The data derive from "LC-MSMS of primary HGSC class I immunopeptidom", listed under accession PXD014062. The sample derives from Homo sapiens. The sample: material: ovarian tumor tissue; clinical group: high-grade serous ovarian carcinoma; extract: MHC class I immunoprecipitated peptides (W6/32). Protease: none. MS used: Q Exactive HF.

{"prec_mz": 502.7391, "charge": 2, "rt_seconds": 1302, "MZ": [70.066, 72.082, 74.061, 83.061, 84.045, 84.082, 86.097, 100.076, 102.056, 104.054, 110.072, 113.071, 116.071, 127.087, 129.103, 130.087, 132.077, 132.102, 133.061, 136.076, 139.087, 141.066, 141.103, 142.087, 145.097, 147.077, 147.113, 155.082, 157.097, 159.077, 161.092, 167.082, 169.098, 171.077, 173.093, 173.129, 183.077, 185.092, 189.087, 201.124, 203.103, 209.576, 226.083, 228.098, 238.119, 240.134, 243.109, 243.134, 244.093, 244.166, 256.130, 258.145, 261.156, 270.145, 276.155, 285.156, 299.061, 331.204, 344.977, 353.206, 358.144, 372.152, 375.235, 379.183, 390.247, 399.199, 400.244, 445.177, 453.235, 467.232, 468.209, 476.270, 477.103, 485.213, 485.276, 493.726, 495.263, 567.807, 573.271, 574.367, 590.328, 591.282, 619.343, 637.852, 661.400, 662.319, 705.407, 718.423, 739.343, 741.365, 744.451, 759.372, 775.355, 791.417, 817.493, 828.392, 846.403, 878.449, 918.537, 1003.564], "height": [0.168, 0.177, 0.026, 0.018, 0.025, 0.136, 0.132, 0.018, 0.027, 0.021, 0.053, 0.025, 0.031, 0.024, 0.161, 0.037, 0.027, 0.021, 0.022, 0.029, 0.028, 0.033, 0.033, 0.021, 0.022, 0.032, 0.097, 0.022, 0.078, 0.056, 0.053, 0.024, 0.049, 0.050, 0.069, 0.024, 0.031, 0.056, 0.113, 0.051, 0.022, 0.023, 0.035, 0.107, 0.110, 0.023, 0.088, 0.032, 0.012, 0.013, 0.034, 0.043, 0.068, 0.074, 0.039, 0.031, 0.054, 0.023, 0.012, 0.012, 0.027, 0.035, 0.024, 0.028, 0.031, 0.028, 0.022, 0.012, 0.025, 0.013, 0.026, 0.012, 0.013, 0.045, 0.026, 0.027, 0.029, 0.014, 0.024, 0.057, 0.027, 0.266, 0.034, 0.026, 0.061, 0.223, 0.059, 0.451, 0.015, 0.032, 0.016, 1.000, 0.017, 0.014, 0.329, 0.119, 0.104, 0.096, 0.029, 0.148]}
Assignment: ASSPASPMEK
Confidence: 0.99
Molecular formula: C41H69N11O16S | Calculated mass: 1003.4644 Da | Precursor mass error: -0.8 ppm | Matched intensity: 44% | Bonds covered: 6 of 9 | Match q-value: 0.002 | Protein: Circadian-associated transcriptional repressor (CIART, Q8N365) | Protein's organism: Homo sapiens | Neutral mass: 1003.464 Da
Fragment annotation:
70.066: immonium P
84.045: immonium E-H2O
84.082: immonium K-NH3
102.056: immonium E
104.054: immonium M
129.103: y1-H2O
130.087: y1-NH3
141.066: b2-H2O
147.113: y1
159.077: b2
228.098: b3-H2O
238.119: int SPA-H2O
256.130: int SPA
258.145: y2-H2O
276.155: y2
358.144: int PME
445.177: int SPME
573.271: y5-H2O
591.282: y5
662.319: y6
741.365: y7-H2O
759.372: y7
828.392: y8-H2O
846.403: y8
Probably mixed in: STVGSAISRK, charge 2, m/z 503.29; its peaks: b2 189.087, y3 390.247, y5 574.367, y6 661.400, y7 718.423, y8 817.493, y9 918.537